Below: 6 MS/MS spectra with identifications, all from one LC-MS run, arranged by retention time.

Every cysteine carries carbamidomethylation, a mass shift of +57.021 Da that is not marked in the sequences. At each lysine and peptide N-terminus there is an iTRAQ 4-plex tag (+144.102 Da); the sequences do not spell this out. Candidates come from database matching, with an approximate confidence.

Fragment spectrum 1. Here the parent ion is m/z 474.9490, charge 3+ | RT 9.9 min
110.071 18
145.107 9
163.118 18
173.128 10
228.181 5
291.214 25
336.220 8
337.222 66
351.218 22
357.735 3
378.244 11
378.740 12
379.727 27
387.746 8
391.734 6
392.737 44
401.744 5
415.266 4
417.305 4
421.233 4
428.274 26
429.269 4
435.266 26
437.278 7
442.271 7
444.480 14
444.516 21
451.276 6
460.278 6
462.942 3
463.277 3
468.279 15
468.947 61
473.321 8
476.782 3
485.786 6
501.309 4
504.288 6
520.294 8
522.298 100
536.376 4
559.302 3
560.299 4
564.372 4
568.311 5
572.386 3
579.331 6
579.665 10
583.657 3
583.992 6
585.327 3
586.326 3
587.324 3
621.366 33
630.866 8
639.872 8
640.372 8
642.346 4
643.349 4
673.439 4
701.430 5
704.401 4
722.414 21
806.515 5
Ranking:
- KFHTVSGSK [90%]
Precursor mass error: -7.3 ppm; Order taken from the database: none
Peak assignments: imm H 110.07, whole tag 145.11, y1 291.21, b3^2 351.22, y2 378.24, b4-18^2 392.74, b4^2 401.74, b1 417.31, y7-18^2 421.23, y3 435.27, b5-18^2 442.27, b5^2 451.28, prec-18^3 468.95, b6-18^2 485.79, y4-18 504.29, y4 522.30, a2 536.38, b2 564.37, y5 621.37, a3 673.44, b3 701.43, y6-18 704.40, y6 722.41

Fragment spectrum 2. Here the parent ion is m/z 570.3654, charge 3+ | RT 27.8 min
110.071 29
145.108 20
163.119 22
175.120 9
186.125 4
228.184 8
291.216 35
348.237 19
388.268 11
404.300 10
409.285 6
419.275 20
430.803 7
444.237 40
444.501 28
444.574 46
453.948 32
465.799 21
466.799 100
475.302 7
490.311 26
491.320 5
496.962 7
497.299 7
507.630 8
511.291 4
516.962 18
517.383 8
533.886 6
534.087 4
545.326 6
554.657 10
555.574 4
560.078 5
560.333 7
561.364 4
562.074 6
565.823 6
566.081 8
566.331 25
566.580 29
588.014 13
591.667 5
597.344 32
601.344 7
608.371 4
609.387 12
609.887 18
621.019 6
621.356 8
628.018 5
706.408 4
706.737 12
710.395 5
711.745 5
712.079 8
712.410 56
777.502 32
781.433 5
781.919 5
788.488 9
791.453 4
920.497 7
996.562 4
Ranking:
- KKQDPYLLK [95%]
Precursor mass error: +0.5 ppm; Order taken from the database: K1-Q3, P5-Y6
Peak assignments: whole tag 145.11, y1 291.22, y2 404.30, b3^2 409.29, b4^2 466.80, y3 517.38, y5 777.50

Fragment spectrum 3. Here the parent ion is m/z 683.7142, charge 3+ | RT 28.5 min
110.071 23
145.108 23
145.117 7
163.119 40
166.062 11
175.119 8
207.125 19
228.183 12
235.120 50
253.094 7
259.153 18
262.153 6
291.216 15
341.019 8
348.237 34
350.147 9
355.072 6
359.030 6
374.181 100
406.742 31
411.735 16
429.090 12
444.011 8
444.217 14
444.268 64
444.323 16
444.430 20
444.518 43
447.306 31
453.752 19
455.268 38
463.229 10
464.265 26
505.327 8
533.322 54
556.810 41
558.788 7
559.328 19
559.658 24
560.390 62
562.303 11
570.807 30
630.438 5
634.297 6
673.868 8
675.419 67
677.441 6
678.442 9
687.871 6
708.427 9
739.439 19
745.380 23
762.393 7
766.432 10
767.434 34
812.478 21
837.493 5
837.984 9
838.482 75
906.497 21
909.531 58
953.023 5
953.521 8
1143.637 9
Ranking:
- NDPYKPHPHDLVGK [99%]
Precursor mass error: +1.9 ppm; Order taken from the database: P3-Y4, P6-H7
Peak assignments: imm H 110.07, internal PH-28 207.13, internal PH 235.12, internal HD 253.09, b1 259.15, y1 291.22, y2 348.24, internal PHD 350.15, b2 374.18, y6^2 406.74, y3 447.31, b5^2 453.75, y7^2 455.27, internal PHDL 463.23, internal PYK 533.32, y12^3 559.33, y12^3 M+1 559.66, y4 560.39, internal PHDLV 562.30, b7^2 570.81, b4 634.30, y5 675.42, b9^2 687.87, y10^2 708.43, b10^2 745.38, internal PYKPH 767.43, y6 812.48, y12^2 838.48, b5 906.50, y7 909.53, y9 1143.64

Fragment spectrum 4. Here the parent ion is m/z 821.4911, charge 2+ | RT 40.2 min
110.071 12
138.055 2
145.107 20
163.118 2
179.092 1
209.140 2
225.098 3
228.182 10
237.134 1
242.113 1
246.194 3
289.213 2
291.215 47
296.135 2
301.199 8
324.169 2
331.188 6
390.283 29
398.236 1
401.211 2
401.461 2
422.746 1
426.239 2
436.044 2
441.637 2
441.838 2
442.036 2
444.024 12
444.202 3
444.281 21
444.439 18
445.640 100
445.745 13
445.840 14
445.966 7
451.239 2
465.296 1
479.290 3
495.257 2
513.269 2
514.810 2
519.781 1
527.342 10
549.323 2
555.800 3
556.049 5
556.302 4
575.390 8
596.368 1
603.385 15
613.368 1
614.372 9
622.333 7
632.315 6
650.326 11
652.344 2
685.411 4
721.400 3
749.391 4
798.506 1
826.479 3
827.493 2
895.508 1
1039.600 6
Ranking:
- WKPGSLASHVK [99%]
Precursor mass error: -3.1 ppm; Order taken from the database: P3-S5
Peak assignments: imm H 110.07, whole tag 145.11, internal PGS 242.11, y1 291.22, internal ASH 296.14, internal SHV 324.17, b1 331.19, y2 390.28, b5^2 422.75, b6^2 479.29, internal PGSLAS 513.27, b7^2 514.81, y3 527.34, b8-18^2 549.32, a2 575.39, y4-18 596.37, b2 603.39, y4 614.37, y5 685.41, b5-18 826.48, y9 1039.60

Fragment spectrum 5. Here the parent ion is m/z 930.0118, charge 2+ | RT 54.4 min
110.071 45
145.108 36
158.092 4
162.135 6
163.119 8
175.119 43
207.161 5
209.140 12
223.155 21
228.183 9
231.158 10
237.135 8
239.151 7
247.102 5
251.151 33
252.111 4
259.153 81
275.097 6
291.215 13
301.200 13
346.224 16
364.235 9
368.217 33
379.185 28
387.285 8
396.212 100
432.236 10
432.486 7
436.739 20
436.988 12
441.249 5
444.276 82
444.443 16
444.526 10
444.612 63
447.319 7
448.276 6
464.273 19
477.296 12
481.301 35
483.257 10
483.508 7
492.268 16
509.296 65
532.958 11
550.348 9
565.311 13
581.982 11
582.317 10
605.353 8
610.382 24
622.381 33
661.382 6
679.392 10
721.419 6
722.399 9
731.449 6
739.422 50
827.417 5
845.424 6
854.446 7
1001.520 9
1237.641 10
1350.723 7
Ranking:
- NHLLHVFDEYKR [99%]
Precursor mass error: -0.2 ppm; Order taken from the database: H5-V6
Peak assignments: imm H 110.07, whole tag 145.11, y1-17 158.09, y1 175.12, internal HV-28 209.14, internal HL-28 223.16, a1 231.16, internal HV 237.14, internal HL 251.15, b1 259.15, internal HLL 364.24, a2 368.22, b2-17 379.19, b2 396.21, y2 447.32, a3 481.30, b3-17 492.27, b3 509.30, internal EYK 565.31, b4-17 605.35, y3 610.38, b4 622.38, y4-18 721.42, y4-17 722.40, y4 739.42, y5 854.45, y6 1001.52, y8 1237.64, y9 1350.72

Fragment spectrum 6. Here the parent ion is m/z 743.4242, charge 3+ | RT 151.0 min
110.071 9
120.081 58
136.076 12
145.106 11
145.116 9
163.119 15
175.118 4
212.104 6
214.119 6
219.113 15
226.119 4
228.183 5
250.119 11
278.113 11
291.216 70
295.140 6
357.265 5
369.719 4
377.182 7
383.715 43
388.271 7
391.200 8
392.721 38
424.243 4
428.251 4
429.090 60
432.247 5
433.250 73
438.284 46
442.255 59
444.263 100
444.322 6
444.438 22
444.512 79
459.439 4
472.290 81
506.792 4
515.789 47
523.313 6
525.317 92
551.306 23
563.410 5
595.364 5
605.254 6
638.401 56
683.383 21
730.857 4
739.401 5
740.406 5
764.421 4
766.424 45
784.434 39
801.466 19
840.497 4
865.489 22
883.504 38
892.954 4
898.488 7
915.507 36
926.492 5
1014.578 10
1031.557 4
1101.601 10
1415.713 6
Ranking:
- VLDPNTVFALVNYISFK [99%]
Precursor mass error: +0.5 ppm; Order taken from the database: V1-L2, P4-N5, F8-A9
Peak assignments: imm F 120.08, imm Y 136.08, internal PN 212.10, internal VN 214.12, internal FA 219.11, internal NY-28 250.12, internal NY 278.11, y1 291.22, b2 357.27, internal VNY 377.18, internal NYI 391.20, y5-17^2 392.72, y2 438.28, b3 472.29, y3 525.32, y4 638.40, b5 683.38, b6-18 766.42, b6 784.43, y5 801.47, b7-18 865.49, b7 883.50, y6-17 898.49, y6 915.51, y7 1014.58, b9 1101.60

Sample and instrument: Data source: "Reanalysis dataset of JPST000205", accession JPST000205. Sample source (organism): Homo sapiens. iTRAQ 4-plex labelled peptides from HCT116 clones, SCX fractionation, reversed-phase LC-MS/MS on LTQ Orbitrap Velos with HCD (and CID) fragmentation. Sample conditions: strain: HCT116; material: cells; health: colorectal cancer; itraq mix: metastatic clone (116, 117) vs non-metastatic parent clone (114, 115). The enzyme used for digestion was trypsin. Source instrument: LTQ Orbitrap Velos.